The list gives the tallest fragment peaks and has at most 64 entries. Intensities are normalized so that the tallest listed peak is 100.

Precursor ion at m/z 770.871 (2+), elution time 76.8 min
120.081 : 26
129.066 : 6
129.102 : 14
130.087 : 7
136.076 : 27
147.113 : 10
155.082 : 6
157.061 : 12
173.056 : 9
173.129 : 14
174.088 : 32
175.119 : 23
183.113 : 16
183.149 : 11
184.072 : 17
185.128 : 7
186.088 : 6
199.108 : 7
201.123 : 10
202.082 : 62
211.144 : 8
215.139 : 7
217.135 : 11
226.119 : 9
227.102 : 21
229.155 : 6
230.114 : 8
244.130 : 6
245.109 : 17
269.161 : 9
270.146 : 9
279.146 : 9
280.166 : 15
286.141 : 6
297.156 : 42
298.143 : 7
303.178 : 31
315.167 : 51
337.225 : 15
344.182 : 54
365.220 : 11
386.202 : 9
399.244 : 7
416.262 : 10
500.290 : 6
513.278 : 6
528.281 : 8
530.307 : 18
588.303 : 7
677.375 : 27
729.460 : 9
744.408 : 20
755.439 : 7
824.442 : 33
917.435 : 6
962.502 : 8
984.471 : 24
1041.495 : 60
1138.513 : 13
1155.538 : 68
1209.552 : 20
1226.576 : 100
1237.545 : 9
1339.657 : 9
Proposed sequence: NSIANGC(+57.02)FFNIGAR, tentative, 50% / NSIANGC(+57.02)FFNLGAR, tentative, 50%
Leucine and isoleucine cannot be told apart here.
Observed mass: 1539.727 Da
Assignments, taking the likeliest candidate: 1226.576 y11 | 1155.538 y10 | 202.082 b2 | 1041.495 y9 | 315.167 b3 | 297.156 b3-H2O | 824.442 y7 | 174.088 a2 | 303.178 y3 | 677.375 y6 | 120.081 imm F | 984.471 y8 | 175.119 y1 | 1209.552 y11-NH3 | 530.307 y5 | 184.072 b2-H2O | 183.113 int SI-H2O | 173.129 int SI-CO | 1138.513 y10-NH3 | 416.262 y4 | 201.123 int SI | 386.202 b4 | 1339.657 y12 | 298.143 b3-NH3 | 185.128 int IA | 513.278 y5-NH3 | 129.066 int GA | 186.088 int AN

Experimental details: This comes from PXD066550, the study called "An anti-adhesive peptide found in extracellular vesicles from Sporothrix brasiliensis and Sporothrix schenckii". The biological source of the sample is Sporothrix sp. Extracellular vesicles were isolated from two sporotrichosis agents, Sporothrix brasiliensis and Sporothrix schenckii, grown on solid medium, and their protein cargo was characterised by label-free proteomics to find shared and species-specific components. Three biological replicates per species were run, mostly in technical duplicate. Cleavage enzyme: trypsin. MS/MS on Orbitrap Exploris 480, fragmentation by HCD.